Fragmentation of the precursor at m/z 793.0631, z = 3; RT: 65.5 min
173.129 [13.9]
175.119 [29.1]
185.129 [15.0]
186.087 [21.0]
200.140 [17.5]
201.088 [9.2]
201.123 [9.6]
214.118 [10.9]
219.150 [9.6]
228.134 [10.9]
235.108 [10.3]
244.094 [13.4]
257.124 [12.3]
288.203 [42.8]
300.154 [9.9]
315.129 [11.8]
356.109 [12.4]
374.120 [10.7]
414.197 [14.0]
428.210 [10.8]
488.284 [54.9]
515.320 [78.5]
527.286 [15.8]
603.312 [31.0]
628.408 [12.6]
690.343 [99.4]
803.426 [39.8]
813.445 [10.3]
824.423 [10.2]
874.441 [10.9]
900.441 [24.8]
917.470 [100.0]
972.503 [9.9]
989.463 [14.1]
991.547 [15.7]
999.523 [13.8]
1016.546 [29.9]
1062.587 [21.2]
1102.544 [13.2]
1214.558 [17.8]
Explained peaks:
m/z 917.47: y8
m/z 690.34: y6
m/z 488.28: y4
m/z 288.20: y2
m/z 803.43: y7
m/z 603.31: y5
m/z 1016.55: y9
m/z 175.12: y1
m/z 900.44: y8-NH3
m/z 1214.56: b11
m/z 200.14: QV-CO internal
m/z 527.29: b5
m/z 185.13: b2
m/z 414.20: ADQV internal
m/z 173.13: SI-CO internal
m/z 244.09: DQ internal
m/z 356.11: EED-H2O internal
m/z 315.13: ADQ internal
m/z 228.13: QV internal
m/z 214.12: VN internal
m/z 374.12: EED internal
m/z 824.42: b8-NH3
m/z 300.15: b3
m/z 201.12: SI internal
m/z 201.09: AE internal
Proposed sequence: IADQVNSIEEDFVNLSDAELR
Estimated probability: 90%
Next best: none in contention
PTMs: none
Formula: C101H161N27O39
Monoisotopic mass: 2376.1445 Da
Mass error: +9.7 ppm
From protein: Protein translocase subunit SecA (secA, A0ABY6I8V9)
Residues: 22-42
Species: Streptomyces peucetius

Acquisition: Sample species: Streptomyces peucetius subsp. caesius. The peptides result from digestion with trypsin. Run on Q Exactive HF, fragmented with HCD.